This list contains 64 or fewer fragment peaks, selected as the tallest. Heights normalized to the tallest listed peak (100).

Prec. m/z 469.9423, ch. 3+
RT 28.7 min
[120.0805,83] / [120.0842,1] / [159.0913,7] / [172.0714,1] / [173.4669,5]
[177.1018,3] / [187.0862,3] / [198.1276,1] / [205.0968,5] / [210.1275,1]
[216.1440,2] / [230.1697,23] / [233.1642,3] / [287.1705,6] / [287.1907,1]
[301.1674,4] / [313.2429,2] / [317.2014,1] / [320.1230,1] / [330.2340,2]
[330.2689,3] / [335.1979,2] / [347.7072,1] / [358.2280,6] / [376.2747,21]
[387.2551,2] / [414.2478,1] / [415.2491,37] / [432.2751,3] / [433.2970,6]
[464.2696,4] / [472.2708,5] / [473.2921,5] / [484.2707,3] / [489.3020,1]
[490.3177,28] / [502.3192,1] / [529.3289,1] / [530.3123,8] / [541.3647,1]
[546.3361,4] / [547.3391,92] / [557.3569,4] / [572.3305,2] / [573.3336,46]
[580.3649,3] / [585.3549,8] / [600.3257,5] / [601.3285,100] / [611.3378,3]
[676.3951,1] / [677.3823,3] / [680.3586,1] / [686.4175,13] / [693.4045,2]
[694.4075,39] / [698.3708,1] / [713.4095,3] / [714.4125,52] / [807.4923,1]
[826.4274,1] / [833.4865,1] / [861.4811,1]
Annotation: 376.27 (y1 +K(tmt)), 490.32 (y2 +N), 547.34 (y3 +G), 694.41 (y4 +F), 347.71 (y4^2), 807.49 (y5 +L), 287.19 (b1 +(tmt)-G), 358.23 (b2 +A), 415.25 (b3 +G), 601.33 (b4 +W), 714.41 (b5 +L), 861.48 (b6 +F), 473.29 (y2-NH3), 529.33 (y3-H2O), 530.31 (y3-NH3), 676.40 (y4-H2O), 677.38 (y4-NH3), 330.23 (a2), 387.26 (a3), 573.33 (a4), 686.42 (a5), 833.49 (a6), 464.27 (precursor-NH3^3), 172.07 (int GN), 177.10 (int FG-CO), 205.10 (int FG), 120.08 (Imm-F), 159.09 (Imm-W), 230.17 (whole tag)
Call: (tmt)-GAGWLFGNK(tmt) (prob. 99%)
Modifications: a TMT 6/10/11-plex tag on the N-terminus and a TMT 6/10/11-plex tag on K9 | Calculated monoisotopic mass: 1406.8076 Da | Error: -1.8 ppm | Matched intensity: 86% | Bond coverage: 8 of 8 | Measured neutral mass: 1406.805 Da | Residues whose order the peaks leave open: none

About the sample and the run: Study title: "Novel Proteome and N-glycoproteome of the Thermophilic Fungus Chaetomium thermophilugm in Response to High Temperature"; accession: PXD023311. Organism: Thermochaetoides thermophila. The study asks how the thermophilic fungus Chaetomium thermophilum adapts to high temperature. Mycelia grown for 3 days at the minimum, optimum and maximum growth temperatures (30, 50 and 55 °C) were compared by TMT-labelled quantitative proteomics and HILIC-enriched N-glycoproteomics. Proteins were subjected to digestion with trypsin. The spectra come from Q Exactive Plus, and fragmentation was by HCD.